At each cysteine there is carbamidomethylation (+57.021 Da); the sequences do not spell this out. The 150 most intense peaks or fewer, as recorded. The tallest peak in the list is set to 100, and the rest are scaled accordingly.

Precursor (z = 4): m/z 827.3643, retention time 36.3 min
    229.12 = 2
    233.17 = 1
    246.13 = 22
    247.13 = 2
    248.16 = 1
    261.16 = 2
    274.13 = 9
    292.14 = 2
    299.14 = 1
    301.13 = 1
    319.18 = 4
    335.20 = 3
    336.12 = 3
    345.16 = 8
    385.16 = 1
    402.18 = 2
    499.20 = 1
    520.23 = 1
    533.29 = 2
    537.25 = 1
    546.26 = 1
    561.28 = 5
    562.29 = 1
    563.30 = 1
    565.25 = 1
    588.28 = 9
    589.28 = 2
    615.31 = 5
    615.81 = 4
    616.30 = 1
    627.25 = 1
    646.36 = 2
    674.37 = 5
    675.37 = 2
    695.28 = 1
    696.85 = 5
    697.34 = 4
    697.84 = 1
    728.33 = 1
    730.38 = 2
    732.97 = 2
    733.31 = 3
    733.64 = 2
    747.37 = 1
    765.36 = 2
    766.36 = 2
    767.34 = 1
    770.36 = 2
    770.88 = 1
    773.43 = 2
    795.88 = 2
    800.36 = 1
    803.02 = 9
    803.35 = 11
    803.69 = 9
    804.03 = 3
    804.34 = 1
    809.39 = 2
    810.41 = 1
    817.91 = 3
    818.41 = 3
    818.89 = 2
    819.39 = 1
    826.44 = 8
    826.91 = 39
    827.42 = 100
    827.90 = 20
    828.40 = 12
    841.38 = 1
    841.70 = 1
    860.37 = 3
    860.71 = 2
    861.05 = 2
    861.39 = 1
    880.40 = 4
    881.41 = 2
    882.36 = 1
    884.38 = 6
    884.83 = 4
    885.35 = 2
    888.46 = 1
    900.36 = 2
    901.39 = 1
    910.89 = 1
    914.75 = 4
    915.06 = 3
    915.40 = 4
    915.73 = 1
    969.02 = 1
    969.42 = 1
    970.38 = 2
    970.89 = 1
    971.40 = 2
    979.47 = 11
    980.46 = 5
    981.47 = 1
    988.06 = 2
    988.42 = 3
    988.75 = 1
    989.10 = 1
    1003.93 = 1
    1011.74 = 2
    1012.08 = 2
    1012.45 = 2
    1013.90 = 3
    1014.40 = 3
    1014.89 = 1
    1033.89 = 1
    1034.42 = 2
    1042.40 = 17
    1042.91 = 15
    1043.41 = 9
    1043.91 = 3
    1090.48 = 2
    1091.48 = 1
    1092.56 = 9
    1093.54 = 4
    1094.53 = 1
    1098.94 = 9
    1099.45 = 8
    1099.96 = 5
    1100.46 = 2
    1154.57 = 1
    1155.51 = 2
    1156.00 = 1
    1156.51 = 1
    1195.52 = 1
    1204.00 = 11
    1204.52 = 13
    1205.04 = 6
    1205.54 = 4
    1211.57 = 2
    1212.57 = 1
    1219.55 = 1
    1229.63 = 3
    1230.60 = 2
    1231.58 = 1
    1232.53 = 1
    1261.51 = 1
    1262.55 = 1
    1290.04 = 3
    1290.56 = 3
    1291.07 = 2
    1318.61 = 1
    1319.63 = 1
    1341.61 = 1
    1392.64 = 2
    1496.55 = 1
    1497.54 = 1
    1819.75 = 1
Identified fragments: 319.18 y3, 588.28 y6, 800.36 y8, 884.38 y15 2+, 970.38 y17 2+, 1013.90 y18 2+, 1042.40 y19 2+, 695.28 y19 3+, 1098.94 y20 2+, 732.97 y20 3+, 1155.51 y21 2+, 1204.00 y22 2+, 803.02 y22 3+, 1261.51 y23 2+, 841.38 y23 3+, 1290.04 y24 2+, 860.37 y24 3+, 274.13 b2, 345.16 b3, 402.18 b4, 565.25 b5, 900.36 b8, 520.23 y10-H2O 2+, 1033.89 y19-NH3 2+, 1195.52 y22-NH3 2+, 882.36 b8-H2O, 988.42 b18-NH3 2+, 246.13 a2, 537.25 a5, 336.12 int. YGD, 247.13 a2 iso1, 733.31 y20 3+ iso1, 803.35 y22 3+ iso1, 803.69 y22 3+ iso2, 804.03 y22 3+ iso3, 860.71 y24 3+ iso1, 861.05 y24 3+ iso2, 861.39 y24 3+ iso3, 970.89 y17 2+ iso1, 1014.40 y18 2+ iso1, 1042.91 y19 2+ iso1, 1043.41 y19 2+ iso2, 1043.91 y19 2+ iso3
Possible peptides:
1. CLAGYYGDPIIGSGDHCRPCPCPDGPDSGR (99%)
PTMs: only the fixed ones
Monoisotopic mass: 3305.3747 Da
Backbone bonds with an ion: 16 of 29
Protein: Laminin subunit beta-1 (LAMB1, P07942)
Protein positions: 898-927
Organism: Homo sapiens
Likely also present: LFYHIVDSDEVSTK, 2+, precursor 826.93. Ions: 261.16 b2, 335.20 y3, 561.28 b4, 674.37 b5, 765.36 y7, 888.46 b7, 979.47 y9, 1092.56 y10

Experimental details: Source species: Homo sapiens. Sample conditions: strain: HK-2; material: cells. The peptides result from digestion with trypsin. These are HCD spectra acquired on Q Exactive.